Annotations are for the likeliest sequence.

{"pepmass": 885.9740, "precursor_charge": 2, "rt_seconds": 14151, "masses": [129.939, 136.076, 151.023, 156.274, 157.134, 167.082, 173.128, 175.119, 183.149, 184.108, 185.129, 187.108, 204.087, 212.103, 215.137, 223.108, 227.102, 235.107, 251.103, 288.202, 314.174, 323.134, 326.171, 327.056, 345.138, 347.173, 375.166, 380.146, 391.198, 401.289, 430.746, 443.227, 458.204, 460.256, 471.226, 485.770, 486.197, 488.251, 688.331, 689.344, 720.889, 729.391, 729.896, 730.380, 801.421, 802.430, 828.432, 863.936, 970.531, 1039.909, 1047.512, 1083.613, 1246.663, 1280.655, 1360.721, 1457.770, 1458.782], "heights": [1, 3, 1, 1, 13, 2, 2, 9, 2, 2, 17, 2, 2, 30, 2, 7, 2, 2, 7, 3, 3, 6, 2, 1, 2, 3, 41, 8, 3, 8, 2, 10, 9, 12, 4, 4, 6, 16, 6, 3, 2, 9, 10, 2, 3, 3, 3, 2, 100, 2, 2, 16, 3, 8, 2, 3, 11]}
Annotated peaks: imm. Y at 136.076, a2+ at 157.134, y1+ at 175.119, int. PN-CO at 184.108, b2+ at 185.129, int. PN at 212.103, int. EP at 227.102, y2+ at 288.202, b3+ at 314.174, int. PNY at 375.166, int. NYL at 391.198, y3+ at 401.289, y8++ at 485.770, int. PNYL at 488.251, b6+ at 688.331, y12-NH3++ at 720.889, y12++ at 729.391, y12++ isotope at 729.896, b7+ at 801.421, b7+ isotope at 802.430, y8+ at 970.531, y9+ at 1083.613, y10+ at 1246.663, y11+ at 1360.721, y12+ at 1457.770
Leading candidate: LAEPNYLPTQQDILR
Match probability: 0.99
Modified residues: none
Molecular formula: C79H127N21O25
Calculated mass: 1769.9312 Da
Explained intensity: 71%
Bond coverage: 9 of 14
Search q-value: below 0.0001
Precursor neutral mass: 1769.933 Da
Order not fixed by the main ion series: L1-A2, P8-D12

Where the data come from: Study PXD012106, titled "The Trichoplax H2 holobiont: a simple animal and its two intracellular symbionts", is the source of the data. Material from Trichoplax sp. H2 was analysed. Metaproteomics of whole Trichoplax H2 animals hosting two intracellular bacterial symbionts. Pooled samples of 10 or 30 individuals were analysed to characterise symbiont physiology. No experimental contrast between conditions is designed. The sample: material: whole animals. The proteins were cleaved with trypsin. For these measurements the instrument was Q Exactive and fragmentation was done by HCD.